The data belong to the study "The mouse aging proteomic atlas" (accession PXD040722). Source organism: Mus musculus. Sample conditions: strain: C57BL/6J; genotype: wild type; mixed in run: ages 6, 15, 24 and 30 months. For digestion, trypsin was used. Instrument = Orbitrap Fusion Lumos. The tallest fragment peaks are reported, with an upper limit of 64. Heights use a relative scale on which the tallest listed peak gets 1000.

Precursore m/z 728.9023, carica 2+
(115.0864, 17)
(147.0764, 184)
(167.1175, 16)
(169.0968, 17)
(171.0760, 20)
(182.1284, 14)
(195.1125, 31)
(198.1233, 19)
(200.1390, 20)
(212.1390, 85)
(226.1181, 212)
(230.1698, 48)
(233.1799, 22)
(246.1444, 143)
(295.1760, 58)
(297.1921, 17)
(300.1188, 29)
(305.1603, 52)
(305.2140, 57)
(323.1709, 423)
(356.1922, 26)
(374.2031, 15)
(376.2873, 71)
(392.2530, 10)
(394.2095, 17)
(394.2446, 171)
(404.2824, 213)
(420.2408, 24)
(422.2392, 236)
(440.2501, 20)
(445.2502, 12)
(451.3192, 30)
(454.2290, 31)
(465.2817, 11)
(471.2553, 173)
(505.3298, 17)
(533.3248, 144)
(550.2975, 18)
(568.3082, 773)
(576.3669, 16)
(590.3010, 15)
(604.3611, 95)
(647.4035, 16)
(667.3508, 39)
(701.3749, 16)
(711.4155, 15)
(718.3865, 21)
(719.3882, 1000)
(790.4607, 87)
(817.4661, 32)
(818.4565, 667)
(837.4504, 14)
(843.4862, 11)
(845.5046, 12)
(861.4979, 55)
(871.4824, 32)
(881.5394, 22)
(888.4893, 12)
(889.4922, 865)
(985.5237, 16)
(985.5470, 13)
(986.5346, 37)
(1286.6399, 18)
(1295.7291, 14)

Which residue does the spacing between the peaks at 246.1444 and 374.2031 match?
Observed difference: 128.0587. Matching residue: glutamine (Q). Residue mass: 128.0586.

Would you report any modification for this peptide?
Yes, a TMTpro tag on the N-terminus.

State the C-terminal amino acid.
Q (glutamine).

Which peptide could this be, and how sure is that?
(+304.21)-VEADVAPPQVQ (prob. 0.99)

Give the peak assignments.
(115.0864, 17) ?
(147.0764, 184) y(1)
(167.1175, 16) int(PP-CO)
(169.0968, 17) int(AP)
(171.0760, 20) ?
(182.1284, 14) ?
(195.1125, 31) int(PP)
(198.1233, 19) int(PQ-CO)
(200.1390, 20) ?
(212.1390, 85) ?
(226.1181, 212) int(PQ)
(230.1698, 48) ?
(233.1799, 22) ?
(246.1444, 143) y(2)
(295.1760, 58) ?
(297.1921, 17) ?
(300.1188, 29) ?
(305.1603, 52) ?
(305.2140, 57) intact tag
(323.1709, 423) int(PPQ)
(356.1922, 26) y(3)-H2O
(374.2031, 15) y(3)
(376.2873, 71) a(1)
(392.2530, 10) ?
(394.2095, 17) int(APPQ)
(394.2446, 171) ?
(404.2824, 213) b(1)
(420.2408, 24) ?
(422.2392, 236) int(PPQV)
(440.2501, 20) ?
(445.2502, 12) ?
(451.3192, 30) ?
(454.2290, 31) y(4)-NH3
(465.2817, 11) ?
(471.2553, 173) y(4)
(505.3298, 17) a(2)
(533.3248, 144) b(2)
(550.2975, 18) ?
(568.3082, 773) y(5)
(576.3669, 16) a(3)
(590.3010, 15) ?
(604.3611, 95) b(3)
(647.4035, 16) ?
(667.3508, 39) ?
(701.3749, 16) b(4)-H2O
(711.4155, 15) ?
(718.3865, 21) ?
(719.3882, 1000) b(4)
(790.4607, 87) a(5)
(817.4661, 32) ?
(818.4565, 667) b(5)
(837.4504, 14) ?
(843.4862, 11) ?
(845.5046, 12) ?
(861.4979, 55) a(6)
(871.4824, 32) b(6)-H2O
(881.5394, 22) ?
(888.4893, 12) ?
(889.4922, 865) b(6)
(985.5237, 16) ?
(985.5470, 13) ?
(986.5346, 37) ?
(1286.6399, 18) ?
(1295.7291, 14) ?

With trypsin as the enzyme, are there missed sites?
It has none.